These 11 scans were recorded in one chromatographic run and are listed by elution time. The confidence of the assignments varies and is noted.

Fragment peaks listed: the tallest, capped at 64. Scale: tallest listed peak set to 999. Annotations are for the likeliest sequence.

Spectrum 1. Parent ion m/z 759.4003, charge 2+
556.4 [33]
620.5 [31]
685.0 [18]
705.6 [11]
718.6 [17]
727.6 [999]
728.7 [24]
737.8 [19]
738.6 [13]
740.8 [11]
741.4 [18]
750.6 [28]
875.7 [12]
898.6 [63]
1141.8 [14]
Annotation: 898.6 [y9]; 620.5 [b3 +[+229.1629]-M[+15.9949]QD]; 875.7 [b6 +AAI]; 750.6 [prec-H2O^2]
Top candidate: [+229.1629]-M[+15.9949]QDAAIQATPAR
Reliability: fairly high, 90%
Elemental formula: C60[13C]4H109N18[15N]O21S; Bond coverage: 2 of 11; From protein: Cordon-bleu protein-like 1 (Cobll1, Q3UMF0); Taxon: Mus musculus

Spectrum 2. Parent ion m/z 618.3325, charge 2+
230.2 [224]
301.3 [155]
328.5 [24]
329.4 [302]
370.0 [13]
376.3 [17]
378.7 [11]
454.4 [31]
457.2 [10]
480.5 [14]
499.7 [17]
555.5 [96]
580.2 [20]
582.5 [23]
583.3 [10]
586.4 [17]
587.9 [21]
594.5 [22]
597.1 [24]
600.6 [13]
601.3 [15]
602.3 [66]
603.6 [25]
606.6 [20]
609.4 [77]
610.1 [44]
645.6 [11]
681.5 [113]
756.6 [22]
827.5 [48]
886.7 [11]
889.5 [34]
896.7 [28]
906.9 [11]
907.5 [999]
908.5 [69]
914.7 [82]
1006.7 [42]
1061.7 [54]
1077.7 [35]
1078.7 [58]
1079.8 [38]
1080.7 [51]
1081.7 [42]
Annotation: 594.5 [y5]; 681.5 [y6 +S]; 907.5 [y8 +PE]; 454.4 [y8^2]; 329.4 [b1 +[+229.1629]-V]; 555.5 [b3 +PE]; 756.6 [b5 +SN]; 827.5 [b6 +A]; 914.7 [b7 +S]; 1061.7 [b8 +F]; 889.5 [y8-H2O]; 896.7 [b7-H2O]; 301.3 [a1]; 908.5 [y8 M+1]
Top candidate: [+229.1629]-VPESNASFR
Reliability: high, 99%
Elemental formula: C51[13C]4H87N14[15N]O17; Bond coverage: 7 of 8; From protein: A-kinase anchor protein 6 (Akap6, Q2VEB4); Taxon: Mus musculus

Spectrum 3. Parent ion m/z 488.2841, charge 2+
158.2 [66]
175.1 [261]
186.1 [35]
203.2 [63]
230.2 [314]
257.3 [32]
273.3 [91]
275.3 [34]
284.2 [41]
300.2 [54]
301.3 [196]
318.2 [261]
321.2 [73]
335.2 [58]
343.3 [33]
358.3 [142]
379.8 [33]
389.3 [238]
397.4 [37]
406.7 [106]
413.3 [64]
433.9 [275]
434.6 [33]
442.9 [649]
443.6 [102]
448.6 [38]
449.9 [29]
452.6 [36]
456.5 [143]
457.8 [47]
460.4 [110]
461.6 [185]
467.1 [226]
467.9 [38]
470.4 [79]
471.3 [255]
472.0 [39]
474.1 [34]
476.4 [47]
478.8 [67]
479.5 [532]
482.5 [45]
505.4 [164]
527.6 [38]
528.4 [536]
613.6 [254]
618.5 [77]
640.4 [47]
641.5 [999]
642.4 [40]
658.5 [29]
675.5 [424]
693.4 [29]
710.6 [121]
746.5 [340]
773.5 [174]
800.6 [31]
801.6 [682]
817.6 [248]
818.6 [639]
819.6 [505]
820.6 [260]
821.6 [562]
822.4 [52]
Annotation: 175.1 [y1 +R]; 335.2 [y2 +C[+57.0215]]; 505.4 [y4 +GL]; 618.5 [y5 +L]; 675.5 [y6 +G]; 301.3 [b1 +[+229.1629]-A]; 358.3 [b2 +G]; 471.3 [b3 +L]; 528.4 [b4 +G]; 641.5 [b5 +L]; 801.6 [b6 +C[+57.0215]]; 158.2 [y1-NH3]; 318.2 [y2-NH3]; 658.5 [y6-NH3]; 273.3 [a1]; 613.6 [a5]; 773.5 [a6]; 479.5 [prec-H2O^2]; 642.4 [b5 M+1]
Top candidate: [+229.1629]-AGLGLC[+57.0215]R
Reliability: high, 99%
Elemental formula: C38[13C]4H75N12[15N]O11S; Bond coverage: 6 of 6; From protein: EPM2A-interacting protein 1 (Epm2aip1, Q8VEH5); Taxon: Mus musculus

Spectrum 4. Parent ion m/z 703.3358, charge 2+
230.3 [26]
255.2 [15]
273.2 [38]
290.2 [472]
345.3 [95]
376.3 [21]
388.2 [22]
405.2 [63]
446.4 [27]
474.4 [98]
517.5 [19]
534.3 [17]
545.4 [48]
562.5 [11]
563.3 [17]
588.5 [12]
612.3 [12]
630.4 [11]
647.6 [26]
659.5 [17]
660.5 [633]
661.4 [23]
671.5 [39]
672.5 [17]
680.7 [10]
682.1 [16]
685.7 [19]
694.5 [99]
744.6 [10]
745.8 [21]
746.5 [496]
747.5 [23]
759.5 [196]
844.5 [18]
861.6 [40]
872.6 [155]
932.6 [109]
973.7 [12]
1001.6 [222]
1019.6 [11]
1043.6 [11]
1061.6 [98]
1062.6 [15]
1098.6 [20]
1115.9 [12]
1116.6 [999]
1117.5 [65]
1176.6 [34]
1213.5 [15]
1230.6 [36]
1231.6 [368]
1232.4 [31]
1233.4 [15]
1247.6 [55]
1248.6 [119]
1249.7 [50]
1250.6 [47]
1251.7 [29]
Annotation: 290.2 [y2 +DR]; 405.2 [y3 +D]; 534.3 [y4 +E]; 647.6 [y5 +L]; 746.5 [y6 +V]; 861.6 [y7 +D]; 932.6 [y8 +A]; 1061.6 [y9 +E]; 345.3 [b1 +[+229.1629]-D]; 474.4 [b2 +E]; 545.4 [b3 +A]; 660.5 [b4 +D]; 759.5 [b5 +V]; 872.6 [b6 +L]; 1001.6 [b7 +E]; 1116.6 [b8 +D]; 1231.6 [b9 +D]; 273.2 [y2-NH3]; 388.2 [y3-NH3]; 1098.6 [b8-H2O]; 446.4 [a2]; 694.5 [prec-H2O^2]; 661.4 [b4 M+1]; 747.5 [y6 M+1]; 1062.6 [y9 M+1]; 1117.5 [b8 M+1]
Top candidate: [+229.1629]-DEADVLEDDR
Reliability: high, 99%
Elemental formula: C54[13C]4H93N14[15N]O25; Bond coverage: 9 of 9; From protein: Titin (Ttn, A2ASS6); Taxon: Mus musculus

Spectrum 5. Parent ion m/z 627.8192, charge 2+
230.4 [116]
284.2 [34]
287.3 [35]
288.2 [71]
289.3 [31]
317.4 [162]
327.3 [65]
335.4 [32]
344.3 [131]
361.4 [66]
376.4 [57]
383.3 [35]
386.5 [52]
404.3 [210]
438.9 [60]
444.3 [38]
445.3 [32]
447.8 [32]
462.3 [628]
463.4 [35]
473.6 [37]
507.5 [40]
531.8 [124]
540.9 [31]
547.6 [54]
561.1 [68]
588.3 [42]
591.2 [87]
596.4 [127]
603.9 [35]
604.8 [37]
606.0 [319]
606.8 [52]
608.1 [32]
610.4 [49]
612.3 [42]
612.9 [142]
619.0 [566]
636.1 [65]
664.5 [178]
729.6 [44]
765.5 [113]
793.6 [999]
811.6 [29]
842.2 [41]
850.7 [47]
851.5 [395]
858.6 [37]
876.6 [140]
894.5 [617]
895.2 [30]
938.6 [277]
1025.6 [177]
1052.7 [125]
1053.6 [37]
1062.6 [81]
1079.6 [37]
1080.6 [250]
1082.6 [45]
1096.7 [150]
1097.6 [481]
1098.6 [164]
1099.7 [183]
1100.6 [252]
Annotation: 361.4 [y2 +WR]; 462.3 [y3 +T]; 851.5 [y6 +PYE]; 938.6 [y7 +S]; 317.4 [b1 +[+229.1629]-S]; 404.3 [b2 +S]; 664.5 [b4 +PY]; 793.6 [b5 +E]; 894.5 [b6 +T]; 1080.6 [b7 +W]; 344.3 [y2-NH3]; 444.3 [y3-H2O]; 876.6 [b6-H2O]; 1062.6 [b7-H2O]; 376.4 [a2]; 765.5 [a5]; 619.0 [prec-H2O^2]; 463.4 [y3 M+1]
Top candidate: [+229.1629]-SSPYETWR
Reliability: high, 99%
Elemental formula: C54[13C]4H84N13[15N]O17; Bond coverage: 6 of 7

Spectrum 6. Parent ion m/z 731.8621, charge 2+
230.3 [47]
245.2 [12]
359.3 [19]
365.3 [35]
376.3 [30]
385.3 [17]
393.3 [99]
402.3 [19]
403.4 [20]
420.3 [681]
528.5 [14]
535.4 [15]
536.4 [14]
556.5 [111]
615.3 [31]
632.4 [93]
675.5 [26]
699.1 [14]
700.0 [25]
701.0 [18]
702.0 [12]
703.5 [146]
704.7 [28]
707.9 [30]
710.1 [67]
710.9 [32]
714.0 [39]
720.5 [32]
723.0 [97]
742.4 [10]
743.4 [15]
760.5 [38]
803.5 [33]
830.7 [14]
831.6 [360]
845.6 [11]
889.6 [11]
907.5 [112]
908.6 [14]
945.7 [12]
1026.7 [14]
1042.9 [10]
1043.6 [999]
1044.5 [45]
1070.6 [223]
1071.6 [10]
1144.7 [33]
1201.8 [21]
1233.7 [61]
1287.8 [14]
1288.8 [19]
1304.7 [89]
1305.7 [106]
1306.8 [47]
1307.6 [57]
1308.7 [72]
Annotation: 420.3 [y4]; 632.4 [y6 +PD]; 760.5 [y7 +Q]; 907.5 [y8 +F]; 1070.6 [y9 +Y]; 393.3 [b1 +[+229.1629]-Y]; 556.5 [b2 +Y]; 703.5 [b3 +F]; 831.6 [b4 +Q]; 1043.6 [b6 +PD]; 1144.7 [b7 +T]; 1201.8 [b8 +G]; 403.4 [y4-NH3]; 615.3 [y6-NH3]; 889.6 [y8-H2O]; 365.3 [a1]; 675.5 [a3]; 803.5 [a4]; 723.0 [prec-H2O^2]; 908.6 [y8 M+1]; 1044.5 [b6 M+1]; 1071.6 [y9 M+1]
Top candidate: [+229.1629]-YYFQPDTGSR
Reliability: high, 99%
Elemental formula: C64[13C]4H96N15[15N]O20; Bond coverage: 7 of 9; From protein: VWFA domain-containing protein (Col6a6, B9EK79); Taxon: Mus musculus

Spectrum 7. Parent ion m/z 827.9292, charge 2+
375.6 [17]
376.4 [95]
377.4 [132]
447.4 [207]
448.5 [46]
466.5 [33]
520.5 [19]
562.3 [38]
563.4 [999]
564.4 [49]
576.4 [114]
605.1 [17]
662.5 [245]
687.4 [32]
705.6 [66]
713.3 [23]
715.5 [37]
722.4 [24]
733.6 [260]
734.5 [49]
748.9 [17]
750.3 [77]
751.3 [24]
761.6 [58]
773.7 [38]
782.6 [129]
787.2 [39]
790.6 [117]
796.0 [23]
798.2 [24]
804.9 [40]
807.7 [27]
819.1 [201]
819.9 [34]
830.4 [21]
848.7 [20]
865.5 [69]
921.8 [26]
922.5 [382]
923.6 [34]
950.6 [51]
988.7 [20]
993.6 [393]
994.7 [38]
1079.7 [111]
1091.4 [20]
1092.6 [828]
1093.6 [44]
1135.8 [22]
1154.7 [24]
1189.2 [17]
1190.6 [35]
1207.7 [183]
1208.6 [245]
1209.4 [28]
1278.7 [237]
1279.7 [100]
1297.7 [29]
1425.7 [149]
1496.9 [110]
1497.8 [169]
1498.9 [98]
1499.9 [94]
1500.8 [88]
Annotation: 376.4 [y1 +K[+229.1629]]; 447.4 [y2 +A]; 576.4 [y3 +E]; 705.6 [y4 +E]; 865.5 [y5 +C[+57.0215]]; 922.5 [y6 +G]; 993.6 [y7 +A]; 1092.6 [y8 +V]; 1207.7 [y9 +D]; 1278.7 [y10 +A]; 377.4 [b1 +[+229.1629]-F]; 563.4 [b3 +AD]; 662.5 [b4 +V]; 733.6 [b5 +A]; 790.6 [b6 +G]; 950.6 [b7 +C[+57.0215]]; 1079.7 [b8 +E]; 1208.6 [b9 +E]; 1279.7 [b10 +A]; 715.5 [b5-H2O]; 819.1 [prec-H2O^2]; 564.4 [b3 M+1]; 734.5 [b5 M+1]; 923.6 [y6 M+1]; 994.7 [y7 M+1]; 1093.6 [y8 M+1]
Top candidate: [+229.1629]-FADVAGC[+57.0215]EEAK[+229.1629]
Reliability: high, 99%
Elemental formula: C66[13C]8H117N15[15N]2O23S; Bond coverage: 10 of 10; From protein: Mitochondrial inner membrane m-AAA protease component AFG3L1 (Afg3l1, Q920A7); Taxon: Mus musculus

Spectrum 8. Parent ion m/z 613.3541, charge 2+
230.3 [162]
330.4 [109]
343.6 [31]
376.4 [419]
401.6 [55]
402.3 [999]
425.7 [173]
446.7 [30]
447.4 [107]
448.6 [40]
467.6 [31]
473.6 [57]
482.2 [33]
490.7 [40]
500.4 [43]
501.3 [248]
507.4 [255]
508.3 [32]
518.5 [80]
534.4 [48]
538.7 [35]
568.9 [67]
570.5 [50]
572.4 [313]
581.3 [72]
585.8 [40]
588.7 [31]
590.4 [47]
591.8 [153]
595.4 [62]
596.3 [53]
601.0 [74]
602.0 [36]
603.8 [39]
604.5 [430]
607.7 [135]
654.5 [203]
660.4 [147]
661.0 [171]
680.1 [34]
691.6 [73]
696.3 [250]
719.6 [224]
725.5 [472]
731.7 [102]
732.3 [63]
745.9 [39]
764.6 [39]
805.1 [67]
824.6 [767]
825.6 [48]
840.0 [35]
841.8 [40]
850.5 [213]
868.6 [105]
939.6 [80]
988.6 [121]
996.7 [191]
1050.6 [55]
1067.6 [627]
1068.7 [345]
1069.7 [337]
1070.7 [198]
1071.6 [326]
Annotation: 376.4 [y1 +K[+229.1629]]; 507.4 [y2 +M]; 654.5 [y3 +F]; 725.5 [y4 +A]; 824.6 [y5 +V]; 939.6 [y6 +D]; 402.3 [b2 +[+229.1629]-GD]; 501.3 [b3 +V]; 572.4 [b4 +A]; 719.6 [b5 +F]; 850.5 [b6 +M]; 604.5 [prec-H2O^2]; 508.3 [y2 M+1]; 825.6 [y5 M+1]
Top candidate: [+229.1629]-GDVAFMK[+229.1629]
Reliability: high, 99%
Elemental formula: C50[13C]8H94N10[15N]2O14S; Bond coverage: 6 of 6; From protein: Inhibitor of carbonic anhydrase (Inhca, Q9DBD0); Taxon: Mus musculus

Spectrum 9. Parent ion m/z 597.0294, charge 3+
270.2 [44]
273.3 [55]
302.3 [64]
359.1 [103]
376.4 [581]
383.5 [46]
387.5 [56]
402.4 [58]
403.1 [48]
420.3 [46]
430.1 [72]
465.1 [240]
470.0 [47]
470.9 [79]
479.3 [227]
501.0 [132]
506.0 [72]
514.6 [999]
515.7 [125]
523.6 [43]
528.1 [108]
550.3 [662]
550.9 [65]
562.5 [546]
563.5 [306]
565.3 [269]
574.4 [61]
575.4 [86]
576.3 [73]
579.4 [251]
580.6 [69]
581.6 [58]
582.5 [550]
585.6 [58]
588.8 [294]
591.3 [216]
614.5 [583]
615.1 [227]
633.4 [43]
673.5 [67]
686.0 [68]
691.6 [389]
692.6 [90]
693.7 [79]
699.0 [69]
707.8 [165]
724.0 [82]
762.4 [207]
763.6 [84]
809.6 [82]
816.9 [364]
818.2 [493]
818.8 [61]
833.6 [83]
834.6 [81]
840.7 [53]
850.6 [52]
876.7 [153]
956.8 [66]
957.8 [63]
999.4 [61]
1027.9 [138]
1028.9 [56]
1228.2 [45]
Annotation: 376.4 [y1 +K[+229.1629]]; 562.5 [y2 +W]; 691.6 [y3 +E]; 762.4 [y4 +A]; 833.6 [y5 +A]; 724.0 [y11^2]; 956.8 [b7]; 479.3 [b7^2]; 1027.9 [b8 +A]; 514.6 [b8^2]; 550.3 [b9^2 +A]; 614.5 [b10^2 +E]; 707.8 [b11^2 +W]; 673.5 [y3-H2O]; 470.0 [b7-H2O^2]; 591.3 [prec-H2O^3]; 692.6 [y3 M+1]; 763.6 [y4 M+1]; 1028.9 [b8 M+1]
Top candidate: [+229.1629]-IRVTTGVAAEWK[+229.1629]
Reliability: high, 99%
Elemental formula: C76[13C]8H139N19[15N]2O21; Bond coverage: 6 of 11; From protein: NADH-ubiquinone oxidoreductase 75 kDa subunit, mitochondrial (Ndufs1, Q91VD9); Taxon: Mus musculus

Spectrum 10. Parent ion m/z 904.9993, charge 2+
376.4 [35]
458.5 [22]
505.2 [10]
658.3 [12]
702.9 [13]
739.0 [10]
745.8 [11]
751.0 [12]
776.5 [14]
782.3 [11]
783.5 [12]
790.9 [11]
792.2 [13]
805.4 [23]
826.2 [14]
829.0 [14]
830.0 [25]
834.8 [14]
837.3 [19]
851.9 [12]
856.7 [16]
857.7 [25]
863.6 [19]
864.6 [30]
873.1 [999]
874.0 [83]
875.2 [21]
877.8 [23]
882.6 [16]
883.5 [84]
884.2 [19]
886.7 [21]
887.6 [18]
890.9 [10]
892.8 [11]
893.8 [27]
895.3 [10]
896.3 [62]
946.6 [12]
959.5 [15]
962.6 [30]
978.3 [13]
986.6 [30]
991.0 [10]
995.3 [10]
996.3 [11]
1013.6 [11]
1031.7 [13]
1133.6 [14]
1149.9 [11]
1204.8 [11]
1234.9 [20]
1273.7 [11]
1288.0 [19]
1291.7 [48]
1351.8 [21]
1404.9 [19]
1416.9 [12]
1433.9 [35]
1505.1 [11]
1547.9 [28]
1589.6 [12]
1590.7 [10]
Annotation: 376.4 [y1 +K[+229.1629]]; 962.6 [y6]; 1351.8 [y9 +M[+15.9949]EI]; 458.5 [b2 +[+229.1629]-VE]; 1433.9 [b10]; 896.3 [prec-H2O^2]
Top candidate: [+229.1629]-VEM[+15.9949]EIVNMLEK[+229.1629]
Reliability: fairly high, 90%
Elemental formula: C73[13C]8H139N15[15N]2O24S2; Bond coverage: 3 of 10; From protein: Tropomodulin-1 (Tmod1, P49813); Taxon: Mus musculus

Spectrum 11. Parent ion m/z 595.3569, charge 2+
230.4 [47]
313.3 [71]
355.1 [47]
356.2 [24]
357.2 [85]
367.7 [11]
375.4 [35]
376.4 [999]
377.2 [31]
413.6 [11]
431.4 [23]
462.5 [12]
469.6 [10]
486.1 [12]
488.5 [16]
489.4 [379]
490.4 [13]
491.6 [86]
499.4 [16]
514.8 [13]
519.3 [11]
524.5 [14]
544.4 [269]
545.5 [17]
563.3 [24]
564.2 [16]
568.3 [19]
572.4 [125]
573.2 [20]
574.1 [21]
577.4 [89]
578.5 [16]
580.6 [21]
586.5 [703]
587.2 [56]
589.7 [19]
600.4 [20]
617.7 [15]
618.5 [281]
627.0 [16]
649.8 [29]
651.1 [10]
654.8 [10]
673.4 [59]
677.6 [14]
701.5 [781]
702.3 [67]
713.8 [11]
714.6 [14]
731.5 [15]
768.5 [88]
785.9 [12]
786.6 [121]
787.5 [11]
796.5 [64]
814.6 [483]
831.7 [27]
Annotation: 376.4 [y1 +K[+229.1629]]; 489.4 [y2 +L]; 796.5 [b7-H2O]; 673.4 [a6]; 786.6 [a7]; 701.5 [y4 or b6]; 814.6 [y5 or b7]; 586.5 [prec-H2O^2]; 377.2 [y1 M+1]; 490.4 [y2 M+1]
Top candidate: [+42.0106]-M[+15.9949]EGLVLLK[+229.1629]
Reliability: low, 50%

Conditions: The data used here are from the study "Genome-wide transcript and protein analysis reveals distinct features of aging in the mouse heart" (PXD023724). The sample originates from Mus musculus. Sample details: strain: Diversity Outbred; material: heart; mixed in run: 10 mice of ages 6, 12 and 18 months, both sexes. The proteins were cleaved with trypsin. Note that the data were acquired on Orbitrap Fusion with CID fragmentation. Fragment masses are of low resolution, good to about 0.5 m/z.